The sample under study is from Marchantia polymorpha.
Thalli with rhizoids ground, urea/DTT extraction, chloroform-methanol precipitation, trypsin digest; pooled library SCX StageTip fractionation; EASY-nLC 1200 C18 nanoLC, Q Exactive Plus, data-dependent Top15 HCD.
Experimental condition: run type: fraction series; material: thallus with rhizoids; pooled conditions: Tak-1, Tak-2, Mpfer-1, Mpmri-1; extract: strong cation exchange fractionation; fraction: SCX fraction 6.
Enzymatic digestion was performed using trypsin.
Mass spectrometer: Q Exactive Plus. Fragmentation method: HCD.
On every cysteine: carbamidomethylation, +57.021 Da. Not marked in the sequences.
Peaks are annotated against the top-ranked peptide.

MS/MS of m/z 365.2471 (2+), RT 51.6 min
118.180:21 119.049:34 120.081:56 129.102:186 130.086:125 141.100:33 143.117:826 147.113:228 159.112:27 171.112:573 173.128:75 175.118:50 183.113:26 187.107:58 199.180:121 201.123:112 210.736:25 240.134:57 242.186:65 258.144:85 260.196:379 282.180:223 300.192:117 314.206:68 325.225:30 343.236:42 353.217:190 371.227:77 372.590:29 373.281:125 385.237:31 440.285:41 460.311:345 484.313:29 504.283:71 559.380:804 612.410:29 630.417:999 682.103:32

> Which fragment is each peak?
147.113 y(1)+, 260.196 y(2)+, 373.281 y(3)+, 460.311 y(4)+, 559.380 y(5)+, 630.417 y(6)+, 171.112 b(2)+, 129.102 y(1)-H2O+, 130.086 y(1)-NH3+, 612.410 y(6)-H2O+, 143.117 a(2)+, 242.186 a(3)+, 159.112 VS-CO internal, 173.128 SL-CO internal, 183.113 SL-H2O internal, 187.107 VS internal, 201.123 SL internal, 240.134 AVS-H2O internal, 258.144 AVS internal, 282.180 VSL-H2O internal, 300.192 VSL internal, 314.206 SLL internal, 371.227 AVSL internal

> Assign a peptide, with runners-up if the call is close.
VAVSLLK 99%

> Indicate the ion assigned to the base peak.
That peak, m/z 630.417, is y(6)+: the last 6 residues (AVSLLK), charge 1+.

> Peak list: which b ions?
b2.